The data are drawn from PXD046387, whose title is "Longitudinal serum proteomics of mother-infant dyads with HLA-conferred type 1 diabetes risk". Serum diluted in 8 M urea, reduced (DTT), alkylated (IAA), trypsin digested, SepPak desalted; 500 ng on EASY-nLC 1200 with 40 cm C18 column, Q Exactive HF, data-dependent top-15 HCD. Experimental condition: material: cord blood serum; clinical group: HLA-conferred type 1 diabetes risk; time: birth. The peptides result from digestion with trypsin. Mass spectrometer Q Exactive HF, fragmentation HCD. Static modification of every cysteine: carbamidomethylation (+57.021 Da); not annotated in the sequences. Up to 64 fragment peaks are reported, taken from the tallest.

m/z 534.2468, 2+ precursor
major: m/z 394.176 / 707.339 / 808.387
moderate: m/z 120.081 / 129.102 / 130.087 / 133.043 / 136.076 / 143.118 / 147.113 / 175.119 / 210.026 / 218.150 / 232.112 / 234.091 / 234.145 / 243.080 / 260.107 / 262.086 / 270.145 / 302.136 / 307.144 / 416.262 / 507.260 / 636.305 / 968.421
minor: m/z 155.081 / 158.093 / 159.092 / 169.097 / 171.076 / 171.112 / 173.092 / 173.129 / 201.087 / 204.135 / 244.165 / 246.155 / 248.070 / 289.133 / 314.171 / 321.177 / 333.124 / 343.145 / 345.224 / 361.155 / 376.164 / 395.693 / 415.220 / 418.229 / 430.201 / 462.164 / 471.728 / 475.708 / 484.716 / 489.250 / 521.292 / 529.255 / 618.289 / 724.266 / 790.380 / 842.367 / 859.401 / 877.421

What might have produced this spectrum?
VCTAELSCK
Probability correct: 0.99

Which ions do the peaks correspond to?
mz,ion
147.113,y1
307.144,y2
394.176,y3
507.260,y4
636.305,y5
707.339,y6
808.387,y7
968.421,y8
484.716,y8^2+
260.107,b2
361.155,b3
129.102,y1-H2O
130.087,y1-NH3
289.133,y2-H2O
376.164,y3-H2O
489.250,y4-H2O
618.289,y5-H2O
790.380,y7-H2O
395.693,y7-H2O^2+
475.708,y8-H2O^2+
343.145,b3-H2O
232.112,a2
155.081,internal TA-H2O
173.092,internal TA
201.087,internal AE
234.091,internal CT-CO
248.070,internal SC
262.086,internal CT
302.136,internal TAE
314.171,internal AEL
333.124,internal CTA
415.220,internal TAEL
462.164,internal CTAE
133.043,immonium C(cam)

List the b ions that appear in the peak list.
b2 and b3.